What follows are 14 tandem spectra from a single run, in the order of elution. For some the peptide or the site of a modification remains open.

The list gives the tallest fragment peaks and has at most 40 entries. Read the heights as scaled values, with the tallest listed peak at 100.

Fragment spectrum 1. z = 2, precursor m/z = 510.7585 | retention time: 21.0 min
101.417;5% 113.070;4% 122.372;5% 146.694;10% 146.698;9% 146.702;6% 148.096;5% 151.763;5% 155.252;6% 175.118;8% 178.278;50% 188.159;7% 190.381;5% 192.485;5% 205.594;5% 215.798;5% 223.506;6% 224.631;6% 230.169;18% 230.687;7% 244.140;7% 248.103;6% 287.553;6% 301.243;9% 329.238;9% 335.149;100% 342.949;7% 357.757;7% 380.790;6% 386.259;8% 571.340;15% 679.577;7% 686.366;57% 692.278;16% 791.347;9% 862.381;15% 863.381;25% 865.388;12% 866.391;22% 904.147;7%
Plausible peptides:
1. (tmt)-VGGQDC(cam)R (95%)
PTMs: a TMT 6/10/11-plex tag on the N-terminus and carbamidomethylation on C6
Assignments:
y1	175.118
y2	335.149
y6	692.278
b1	329.238
b2	386.259
b4	571.340
b5	686.366
a1	301.243
intact tag	230.169

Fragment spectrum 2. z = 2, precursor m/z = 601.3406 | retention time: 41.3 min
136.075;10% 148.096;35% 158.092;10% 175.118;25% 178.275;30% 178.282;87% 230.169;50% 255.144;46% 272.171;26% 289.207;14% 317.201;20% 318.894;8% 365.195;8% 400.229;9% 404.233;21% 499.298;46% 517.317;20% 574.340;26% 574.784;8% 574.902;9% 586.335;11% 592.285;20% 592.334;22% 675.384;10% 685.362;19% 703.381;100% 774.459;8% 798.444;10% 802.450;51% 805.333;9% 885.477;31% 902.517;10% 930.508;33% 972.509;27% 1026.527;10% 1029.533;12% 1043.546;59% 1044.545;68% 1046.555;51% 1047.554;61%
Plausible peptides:
1. (tmt)-SSIGEVQPR (99%)
PTMs: a TMT 6/10/11-plex tag on the N-terminus
Assignments:
y1	175.118
y2	272.171
y3	400.229
y4	499.298
y6	685.362
y7	798.444
y8	885.477
b1	317.201
b2	404.233
b3	517.317
b4	574.340
b5	703.381
b6	802.450
b7	930.508
y1-NH3	158.092
y2-NH3	255.144
a1	289.207
a5	675.384
a6	774.459
a7	902.517
precursor-H2O²⁺	592.334
intact tag	230.169

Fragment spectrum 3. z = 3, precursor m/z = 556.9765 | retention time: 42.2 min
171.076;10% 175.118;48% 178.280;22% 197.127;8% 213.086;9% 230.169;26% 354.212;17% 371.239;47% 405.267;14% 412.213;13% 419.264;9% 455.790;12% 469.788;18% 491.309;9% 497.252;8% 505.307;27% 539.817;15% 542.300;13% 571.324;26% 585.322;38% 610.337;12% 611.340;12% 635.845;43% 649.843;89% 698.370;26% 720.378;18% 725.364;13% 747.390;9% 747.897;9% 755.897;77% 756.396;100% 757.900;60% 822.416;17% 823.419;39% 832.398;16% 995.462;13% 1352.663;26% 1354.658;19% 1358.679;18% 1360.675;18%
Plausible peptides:
1. (tmt)-SK(tmt)YTAC(cam)EPVR (99%)
PTMs: a TMT 6/10/11-plex tag on the N-terminus, a TMT 6/10/11-plex tag on K2 and carbamidomethylation on C6
Assignments:
y1	175.118
y3	371.239
y7	832.398
y8	995.462
b3²⁺	419.264
b4²⁺	469.788
b5²⁺	505.307
b6²⁺	585.322
b7²⁺	649.843
b8²⁺	698.370
b9²⁺	747.897
y3-NH3	354.212
intact tag	230.169

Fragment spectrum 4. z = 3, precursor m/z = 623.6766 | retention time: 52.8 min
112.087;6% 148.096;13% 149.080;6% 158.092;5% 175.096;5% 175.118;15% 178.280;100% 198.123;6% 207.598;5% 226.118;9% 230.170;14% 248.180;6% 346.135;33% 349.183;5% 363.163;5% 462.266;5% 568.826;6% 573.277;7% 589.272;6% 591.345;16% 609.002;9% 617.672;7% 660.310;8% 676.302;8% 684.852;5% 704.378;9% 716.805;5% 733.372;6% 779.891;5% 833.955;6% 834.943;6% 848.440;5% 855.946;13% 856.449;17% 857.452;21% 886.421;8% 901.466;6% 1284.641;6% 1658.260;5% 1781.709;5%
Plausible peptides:
1. (tmt)-C(cam)TLESK(tmt)TELSSR (75%)
Assignments:
y1	175.118
y3	349.183
y3²⁺	175.096
y4	462.266
y8²⁺	568.826
b4	733.372
b8²⁺	704.378
y1-NH3	158.092
precursor-H2O³⁺	617.672
immonium R-NH3	112.087
intact tag	230.170

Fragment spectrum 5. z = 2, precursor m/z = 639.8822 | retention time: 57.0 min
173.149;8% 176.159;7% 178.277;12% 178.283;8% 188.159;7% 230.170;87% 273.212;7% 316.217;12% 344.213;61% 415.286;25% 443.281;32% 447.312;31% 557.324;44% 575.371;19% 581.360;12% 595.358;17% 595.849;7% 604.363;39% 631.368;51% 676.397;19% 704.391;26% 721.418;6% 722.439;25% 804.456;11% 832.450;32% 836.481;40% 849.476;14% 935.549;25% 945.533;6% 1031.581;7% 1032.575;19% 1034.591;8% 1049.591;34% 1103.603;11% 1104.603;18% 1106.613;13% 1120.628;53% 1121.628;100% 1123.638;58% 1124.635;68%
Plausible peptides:
1. (tmt)-NVNFQK(tmt)A (99%)
PTMs: a TMT 6/10/11-plex tag on the N-terminus and a TMT 6/10/11-plex tag on K6
Assignments:
y2	447.312
y3	575.371
y4	722.439
y5	836.481
y6	935.549
b1	344.213
b2	443.281
b3	557.324
b4	704.391
b5	832.450
b6²⁺	595.358
a1	316.217
a2	415.286
a4	676.397
a5	804.456
precursor-NH3²⁺	631.368
intact tag	230.170

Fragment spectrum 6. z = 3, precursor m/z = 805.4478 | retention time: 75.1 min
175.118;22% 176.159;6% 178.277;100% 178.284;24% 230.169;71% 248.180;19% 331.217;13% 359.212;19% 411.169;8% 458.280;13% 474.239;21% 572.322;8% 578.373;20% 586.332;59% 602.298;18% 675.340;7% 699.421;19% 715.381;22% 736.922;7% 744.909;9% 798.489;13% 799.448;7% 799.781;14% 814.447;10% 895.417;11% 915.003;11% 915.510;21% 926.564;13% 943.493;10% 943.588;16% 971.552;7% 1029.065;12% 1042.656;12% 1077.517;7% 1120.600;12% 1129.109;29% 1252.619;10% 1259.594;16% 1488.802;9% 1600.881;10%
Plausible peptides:
1. (tmt)-EVQLDESGGDLVK(tmt)PGGSLR (75%)
Assignments:
y1	175.118
y7	943.588
y8	1042.656
y9²⁺	578.373
y14	1600.881
b1	359.212
b2	458.280
b3	586.332
b4	699.421
b5	814.447
b6	943.493
b10	1259.594
b13²⁺	915.003
b18²⁺	1120.600
y7-NH3	926.564
a1	331.217
precursor-H2O³⁺	799.448
intact tag	230.169
precursor-H2O³⁺ isotope	799.781
b13²⁺ isotope	915.510

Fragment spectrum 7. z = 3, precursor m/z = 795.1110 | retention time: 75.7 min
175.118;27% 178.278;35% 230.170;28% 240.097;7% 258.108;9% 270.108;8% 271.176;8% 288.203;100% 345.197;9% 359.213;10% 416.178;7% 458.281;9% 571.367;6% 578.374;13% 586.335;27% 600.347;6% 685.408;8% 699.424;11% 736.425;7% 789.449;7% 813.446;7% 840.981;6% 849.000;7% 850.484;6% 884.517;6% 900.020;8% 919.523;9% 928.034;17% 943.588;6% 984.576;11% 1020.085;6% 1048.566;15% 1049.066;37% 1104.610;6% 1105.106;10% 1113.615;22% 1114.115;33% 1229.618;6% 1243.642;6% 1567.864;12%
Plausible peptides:
1. ASEQLSALGEK(tmt)ARPALEDLR (90%)
PTMs: a TMT 6/10/11-plex tag on K11
Assignments:
y1	175.118
y2	288.203
y7	813.446
y10²⁺	699.424
y13²⁺	849.000
y14²⁺	884.517
y15²⁺	928.034
y16²⁺	984.576
b4	416.178
b18²⁺	1048.566
b19²⁺	1105.106
y2-NH3	271.176
y15-NH3²⁺	919.523
y18-NH3²⁺	1104.610
b3-H2O	270.108
int. EQ-H2O	240.097
int. EQ	258.108
intact tag	230.170

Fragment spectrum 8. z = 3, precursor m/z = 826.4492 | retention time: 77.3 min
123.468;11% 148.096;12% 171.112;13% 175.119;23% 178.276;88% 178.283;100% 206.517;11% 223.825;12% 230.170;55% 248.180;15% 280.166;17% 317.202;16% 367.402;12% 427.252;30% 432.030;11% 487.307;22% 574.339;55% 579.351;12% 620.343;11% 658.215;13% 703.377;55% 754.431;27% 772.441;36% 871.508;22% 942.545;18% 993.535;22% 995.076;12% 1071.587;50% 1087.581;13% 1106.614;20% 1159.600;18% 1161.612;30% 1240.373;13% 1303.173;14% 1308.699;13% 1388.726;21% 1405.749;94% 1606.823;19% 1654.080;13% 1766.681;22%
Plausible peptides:
1. (tmt)-SLGSPTVAEPAMIAEC(cam)K(tmt)TR isolated at M+1 (99%)
PTMs: a TMT 6/10/11-plex tag on the N-terminus, carbamidomethylation on C16 and a TMT 6/10/11-plex tag on K17
Assignments:
y1	175.119
y6	993.535
y7	1106.614
y9	1308.699
y10	1405.749
y10²⁺	703.377
b1	317.202
b3	487.307
b4	574.339
b6	772.441
b7	871.508
b8	942.545
b9	1071.587
y10-NH3	1388.726
b6-H2O	754.431
int. LG	171.112
intact tag	230.170

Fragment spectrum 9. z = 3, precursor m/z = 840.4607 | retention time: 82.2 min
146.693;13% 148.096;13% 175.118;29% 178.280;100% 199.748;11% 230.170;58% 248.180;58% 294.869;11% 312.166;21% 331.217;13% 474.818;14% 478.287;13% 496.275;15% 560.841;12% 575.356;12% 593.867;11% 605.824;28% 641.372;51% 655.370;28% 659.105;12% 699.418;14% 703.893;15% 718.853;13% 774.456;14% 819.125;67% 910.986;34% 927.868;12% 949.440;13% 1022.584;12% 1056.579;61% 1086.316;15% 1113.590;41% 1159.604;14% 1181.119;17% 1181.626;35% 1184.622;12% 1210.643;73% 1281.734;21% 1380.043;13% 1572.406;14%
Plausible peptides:
1. (tmt)-TFLK(tmt)NSC(cam)PPTSELLGSPGR (90%)
PTMs: a TMT 6/10/11-plex tag on the N-terminus, a TMT 6/10/11-plex tag on K4 and carbamidomethylation on C7
Assignments:
y1	175.118
y7	699.418
y11	1113.590
y12	1210.643
y12²⁺	605.824
b1	331.217
b2	478.287
b4²⁺	474.818
b6²⁺	575.356
b7²⁺	655.370
b8²⁺	703.893
b12²⁺	910.986
y3-NH3	312.166
intact tag	230.170

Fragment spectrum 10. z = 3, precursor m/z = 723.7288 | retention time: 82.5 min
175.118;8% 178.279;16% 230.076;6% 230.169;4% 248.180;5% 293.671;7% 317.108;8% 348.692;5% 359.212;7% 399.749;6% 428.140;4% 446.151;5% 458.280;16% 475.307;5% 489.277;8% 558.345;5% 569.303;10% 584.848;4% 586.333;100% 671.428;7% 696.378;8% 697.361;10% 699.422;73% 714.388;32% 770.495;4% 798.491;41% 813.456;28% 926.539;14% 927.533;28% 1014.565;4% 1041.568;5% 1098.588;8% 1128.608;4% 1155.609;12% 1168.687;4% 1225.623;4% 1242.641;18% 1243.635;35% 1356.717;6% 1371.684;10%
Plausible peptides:
1. (tmt)-VQQVESGGELVK(succ)PGGSLR (35%)
Assignments:
y1	175.118
y5	489.277
y6	586.333
y6²⁺	293.671
y13	1356.717
b5	813.456
y6-NH3	569.303
intact tag	230.169

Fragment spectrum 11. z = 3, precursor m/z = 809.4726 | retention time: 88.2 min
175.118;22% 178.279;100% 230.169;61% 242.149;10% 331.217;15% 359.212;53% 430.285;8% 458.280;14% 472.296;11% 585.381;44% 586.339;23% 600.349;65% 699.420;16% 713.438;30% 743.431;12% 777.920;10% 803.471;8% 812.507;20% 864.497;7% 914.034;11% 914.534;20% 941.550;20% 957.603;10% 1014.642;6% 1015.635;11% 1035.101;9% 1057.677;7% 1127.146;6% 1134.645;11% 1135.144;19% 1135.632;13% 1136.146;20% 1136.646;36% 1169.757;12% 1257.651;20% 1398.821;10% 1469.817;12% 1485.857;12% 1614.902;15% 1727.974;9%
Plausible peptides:
1. (tmt)-EVQLVETAGDLVK(tmt)PGGSLR (40%)
Assignments:
y1	175.118
y7²⁺	472.296
y12	1398.821
y15	1727.974
y15²⁺	864.497
b1	359.212
b2	458.280
b3	586.339
b4	699.420
a1	331.217
a2	430.285
precursor-H2O³⁺	803.471
intact tag	230.169

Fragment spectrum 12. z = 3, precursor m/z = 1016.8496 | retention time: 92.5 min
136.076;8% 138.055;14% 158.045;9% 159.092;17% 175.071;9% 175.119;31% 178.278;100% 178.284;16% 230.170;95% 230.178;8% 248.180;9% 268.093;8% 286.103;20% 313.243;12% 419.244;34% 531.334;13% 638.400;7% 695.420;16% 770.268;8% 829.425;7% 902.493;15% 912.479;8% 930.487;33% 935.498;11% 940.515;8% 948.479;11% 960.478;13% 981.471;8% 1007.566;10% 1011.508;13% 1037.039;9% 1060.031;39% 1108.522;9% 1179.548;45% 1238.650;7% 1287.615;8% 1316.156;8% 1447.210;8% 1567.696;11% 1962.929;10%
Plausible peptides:
1. (tmt)-GQWTK(succ)PPK(tmt)C(cam)LDAC(cam)VVSEDIMR (40%)
Assignments:
y1	175.119
y3	419.244
y8	948.479
y9	1108.522
y10	1179.548
y13	1567.696
y15²⁺	1011.508
y16²⁺	1060.031
b5	930.487
b11²⁺	935.498
b5-H2O	912.479
a5	902.493
int. PPK(tmt)C(cam)LD	940.515
immonium W	159.092
intact tag	230.170

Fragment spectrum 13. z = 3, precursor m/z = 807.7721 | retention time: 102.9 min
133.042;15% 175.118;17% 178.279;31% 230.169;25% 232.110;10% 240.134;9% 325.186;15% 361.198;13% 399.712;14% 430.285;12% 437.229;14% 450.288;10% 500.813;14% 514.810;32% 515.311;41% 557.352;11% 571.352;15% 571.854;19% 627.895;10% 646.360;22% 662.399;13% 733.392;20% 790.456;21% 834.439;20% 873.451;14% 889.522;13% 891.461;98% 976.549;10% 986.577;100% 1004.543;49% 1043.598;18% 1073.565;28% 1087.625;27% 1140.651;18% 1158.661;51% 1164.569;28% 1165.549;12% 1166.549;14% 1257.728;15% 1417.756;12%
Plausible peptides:
1. (tmt)-SLSESTGLC(cam)VATPVQIQVFR (99%)
PTMs: a TMT 6/10/11-plex tag on the N-terminus and carbamidomethylation on C9
Assignments:
y1	175.118
y5	662.399
y6	790.456
y7	889.522
y8	986.577
y9	1087.625
y10	1158.661
y11	1257.728
y12	1417.756
b2	430.285
b4	646.360
b5	733.392
b6	834.439
b7	891.461
b8	1004.543
b9	1164.569
y10-H2O	1140.651
b7-H2O	873.451
a8	976.549
int. PVQ	325.186
immonium C(cam)	133.042
intact tag	230.169

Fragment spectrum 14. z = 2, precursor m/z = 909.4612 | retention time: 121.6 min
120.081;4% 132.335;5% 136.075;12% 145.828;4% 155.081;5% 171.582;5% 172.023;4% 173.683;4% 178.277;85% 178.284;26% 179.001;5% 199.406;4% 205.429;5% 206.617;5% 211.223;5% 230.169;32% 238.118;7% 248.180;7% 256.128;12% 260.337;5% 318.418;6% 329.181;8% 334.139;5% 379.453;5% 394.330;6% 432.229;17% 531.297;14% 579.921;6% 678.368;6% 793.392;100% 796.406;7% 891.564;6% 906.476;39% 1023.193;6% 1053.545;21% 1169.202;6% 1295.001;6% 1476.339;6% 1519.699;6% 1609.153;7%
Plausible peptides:
1. (tmt)-SDVFDIFPGTYQTV (85%)
PTMs: a TMT 6/10/11-plex tag on the N-terminus
Assignments:
b2	432.229
b3	531.297
b4	678.368
b5	793.392
b6	906.476
b7	1053.545
y3-H2O	329.181
int. PG	155.081
int. PGT-H2O	238.118
int. PGT	256.128
immonium F	120.081
immonium Y	136.075
intact tag	230.169

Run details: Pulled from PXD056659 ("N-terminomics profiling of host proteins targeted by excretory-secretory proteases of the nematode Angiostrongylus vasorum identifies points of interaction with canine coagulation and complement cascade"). The study's record names Canis lupus familiaris and Angiostrongylus vasorum. ProteoMiner enrichment, reduction/alkylation, TMT10plex N-terminal labelling, pooling, trypsin digestion, HPG-ALD polymer negative selection (TAILS), C18 cleanup; nanoLC C18 Orbitrap Fusion Lumos DDA, HCD, positive mode. Sample details: material: serum; health: healthy; tmt channels: Angiostrongylus vasorum ESP-treated and PBS control, 5 dogs each; extract: post-polymer N-terminal peptides (TAILS). The proteins were cleaved with trypsin. Acquired on Orbitrap Fusion Lumos with HCD.